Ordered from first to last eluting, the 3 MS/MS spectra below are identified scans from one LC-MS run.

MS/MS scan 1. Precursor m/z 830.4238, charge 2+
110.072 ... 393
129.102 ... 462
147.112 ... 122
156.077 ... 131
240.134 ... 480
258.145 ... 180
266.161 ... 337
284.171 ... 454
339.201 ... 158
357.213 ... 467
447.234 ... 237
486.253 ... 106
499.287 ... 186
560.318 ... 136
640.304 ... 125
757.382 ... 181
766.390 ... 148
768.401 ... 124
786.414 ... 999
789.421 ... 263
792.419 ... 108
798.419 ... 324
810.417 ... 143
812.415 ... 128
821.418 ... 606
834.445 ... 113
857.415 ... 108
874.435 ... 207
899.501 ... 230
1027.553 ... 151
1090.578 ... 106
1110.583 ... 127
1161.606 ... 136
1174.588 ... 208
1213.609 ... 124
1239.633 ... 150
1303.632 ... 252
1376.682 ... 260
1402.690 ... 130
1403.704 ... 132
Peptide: EKVEM[Oxidation]QLPELYHK - high
Theoretical neutral mass: 1658.8338 Da
Mass error: -0.4 ppm
Neutral mass: 1658.833 Da
Peaks accounted for: {"110.07": "immonium H", "129.10": "y1-H2O", "147.11": "y1", "240.13": "b2-H2O", "258.15": "b2", "266.16": "y2-H2O", "284.17": "y2", "339.20": "b3-H2O", "357.21": "b3", "447.23": "y3", "486.25": "b4", "560.32": "y4", "640.30": "int. PELYH", "768.40": "y6-H2O", "786.41": "y6", "798.42": "prec-CH4SO++", "821.42": "prec-H2O++", "857.42": "b7-NH3", "874.44": "b7", "899.50": "y7", "1027.55": "y8", "1174.59": "y9", "1213.61": "b10", "1239.63": "y10-CH4SO", "1303.63": "y10", "1376.68": "b11", "1402.69": "y11", "1403.70": "y11 iso1"}

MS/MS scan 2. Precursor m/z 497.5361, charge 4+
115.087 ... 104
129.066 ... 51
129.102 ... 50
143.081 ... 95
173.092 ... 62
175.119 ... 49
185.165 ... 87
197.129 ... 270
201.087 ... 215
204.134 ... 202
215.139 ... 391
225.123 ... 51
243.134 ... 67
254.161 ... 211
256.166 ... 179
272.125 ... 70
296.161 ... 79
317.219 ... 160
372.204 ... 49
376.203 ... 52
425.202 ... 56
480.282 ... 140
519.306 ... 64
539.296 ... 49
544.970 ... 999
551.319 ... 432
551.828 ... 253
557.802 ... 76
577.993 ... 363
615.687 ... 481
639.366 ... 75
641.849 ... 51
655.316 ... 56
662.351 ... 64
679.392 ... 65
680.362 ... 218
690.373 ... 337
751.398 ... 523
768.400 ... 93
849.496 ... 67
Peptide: AALVPRPPAPAGALRESTGR - fairly high
Theoretical neutral mass: 1986.1123 Da
Mass error: +1.5 ppm
Neutral mass: 1986.115 Da
Peaks accounted for: {"115.09": "a2", "129.07": "int. AG", "143.08": "b2", "175.12": "y1", "197.13": "int. VP", "254.16": "int. PR", "256.17": "b3", "372.20": "y11+++", "519.31": "int. PRPPA", "544.97": "y16+++", "557.80": "y11++", "577.99": "y17+++", "615.69": "y18+++", "639.37": "y19+++", "641.85": "y13++", "690.37": "y14++"}

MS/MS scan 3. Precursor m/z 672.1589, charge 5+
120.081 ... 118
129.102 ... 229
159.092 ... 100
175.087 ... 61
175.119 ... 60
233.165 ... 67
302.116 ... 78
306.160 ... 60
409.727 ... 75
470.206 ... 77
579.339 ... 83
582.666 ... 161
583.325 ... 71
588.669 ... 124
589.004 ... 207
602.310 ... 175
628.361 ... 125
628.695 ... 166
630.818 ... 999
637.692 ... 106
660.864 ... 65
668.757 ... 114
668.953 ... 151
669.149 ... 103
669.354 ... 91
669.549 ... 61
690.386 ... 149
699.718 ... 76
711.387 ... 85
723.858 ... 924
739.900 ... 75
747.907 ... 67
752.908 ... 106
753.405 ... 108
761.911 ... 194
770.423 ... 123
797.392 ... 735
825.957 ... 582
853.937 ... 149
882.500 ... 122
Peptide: SKGWRRSSYVITTKIFWGGQAETERGLSR - fairly high
Theoretical neutral mass: 3355.7538 Da
Mass error: +1.3 ppm
Neutral mass: 3355.758 Da
Peaks accounted for: {"120.08": "immonium F", "159.09": "immonium W", "175.12": "y1", "409.73": "y7++", "588.67": "b15+++", "589.00": "b15+++ iso1", "602.31": "y11++", "630.82": "y12++", "637.69": "b16+++", "660.86": "b11++", "668.76": "prec-NH3^5", "668.95": "prec-NH3^5 iso1", "669.15": "prec-NH3^5 iso2", "669.35": "prec-NH3^5 iso3", "699.72": "b17+++", "711.39": "b12++", "723.86": "y13++", "752.91": "b13-H2O++", "753.41": "b13-H2O++ iso1", "761.91": "b13++", "797.39": "y14++", "825.96": "b14++", "853.94": "y15++", "882.50": "b15++"}

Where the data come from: Organism(s): Homo sapiens. The peptides result from digestion with trypsin. The fragments were produced by HCD.